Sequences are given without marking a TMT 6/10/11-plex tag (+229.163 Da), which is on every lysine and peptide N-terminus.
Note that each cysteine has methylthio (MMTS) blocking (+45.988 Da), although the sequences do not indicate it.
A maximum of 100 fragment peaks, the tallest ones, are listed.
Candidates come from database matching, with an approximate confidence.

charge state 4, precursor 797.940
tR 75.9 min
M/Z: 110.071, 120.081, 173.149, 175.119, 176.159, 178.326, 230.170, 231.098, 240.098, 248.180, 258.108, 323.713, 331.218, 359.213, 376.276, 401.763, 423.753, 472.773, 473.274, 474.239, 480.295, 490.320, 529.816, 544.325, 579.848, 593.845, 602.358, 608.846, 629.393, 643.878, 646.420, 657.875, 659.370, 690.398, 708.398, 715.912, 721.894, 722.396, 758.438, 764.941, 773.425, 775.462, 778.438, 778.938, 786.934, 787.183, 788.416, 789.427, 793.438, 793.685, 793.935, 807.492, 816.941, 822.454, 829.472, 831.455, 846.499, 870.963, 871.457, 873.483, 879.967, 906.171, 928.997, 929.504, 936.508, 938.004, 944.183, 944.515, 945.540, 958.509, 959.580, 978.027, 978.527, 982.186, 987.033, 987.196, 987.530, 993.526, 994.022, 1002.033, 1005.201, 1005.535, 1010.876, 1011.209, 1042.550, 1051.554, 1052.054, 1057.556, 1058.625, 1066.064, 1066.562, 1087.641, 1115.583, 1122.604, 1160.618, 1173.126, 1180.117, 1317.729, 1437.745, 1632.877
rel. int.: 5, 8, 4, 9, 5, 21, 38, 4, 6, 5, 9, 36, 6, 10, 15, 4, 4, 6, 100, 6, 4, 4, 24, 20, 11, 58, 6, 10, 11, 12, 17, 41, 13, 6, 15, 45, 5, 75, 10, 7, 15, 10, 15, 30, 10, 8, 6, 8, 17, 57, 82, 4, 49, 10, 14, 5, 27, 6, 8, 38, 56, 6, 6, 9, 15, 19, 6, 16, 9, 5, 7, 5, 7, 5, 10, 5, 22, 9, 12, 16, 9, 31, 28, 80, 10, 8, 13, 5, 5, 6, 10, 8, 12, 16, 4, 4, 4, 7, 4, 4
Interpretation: EN[Deamidated]KNLQQEISDLTEQIAEGGKR (prob. 70%); alternatively ENKN[Deamidated]LQQEISDLTEQIAEGGKR (prob. 25%)
Localization is not certain.
Neutral mass: 3187.731 Da
Annotation (best match): 175.119 y1 | 646.420 y4 | 323.713 y4++ | 775.462 y5 | 846.499 y6 | 423.753 y6++ | 959.580 y7 | 480.295 y7++ | 1087.641 y8 | 544.325 y8++ | 608.846 y9++ | 1317.729 y10 | 659.370 y10++ | 715.912 y11++ | 773.425 y12++ | 1632.877 y13 | 816.941 y13++ | 873.483 y14++ | 938.004 y15++ | 1002.033 y16++ | 1066.064 y17++ | 1122.604 y18++ | 944.183 y21+++ | 359.213 b1 | 474.239 b2 | 945.540 b4 | 473.274 b4++ | 1058.625 b5 | 529.816 b5++ | 593.845 b6++ | 657.875 b7++ | 722.396 b8++ | 778.938 b9++ | 822.454 b10++ | 879.967 b11++ | 936.508 b12++ | 987.033 b13++ | 1051.554 b14++ | 1115.583 b15++ | 629.393 y4-NH3 | 758.438 y5-NH3 | 829.472 y6-NH3 | 928.997 y15-H2O++ | 993.526 y16-NH3++ | 1057.556 y17-NH3++ | 870.963 b11-H2O++ | 871.457 b11-NH3++ | 978.027 b13-H2O++ | 978.527 b13-NH3++ | 1042.550 b14-H2O++ | 331.218 a1 | 793.438 precursor-H2O++++ | 793.685 precursor-NH3++++ | 231.098 TE internal | 240.098 QE-H2O internal | 258.108 QE internal | 230.170 whole tag | 793.935 precursor-NH3++++ iso1 | 929.504 y15-H2O++ iso1 | 944.515 y21+++ iso1 | 987.530 b13++ iso1 | 994.022 y16-NH3++ iso1 | 1052.054 b14++ iso1 | 1066.562 y17++ iso1

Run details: Material from Mus musculus was analysed. Recorded for this sample: strain: C57BL/6J; material: quadriceps muscle; extract: TiO2 phosphopeptide enrichment (acetyl-lysine flow-through); sex: male; mixed groups: young, aged, aged + Corylin, pooled reference. Proteins were subjected to digestion with trypsin. Spectrometer: Orbitrap Fusion Lumos.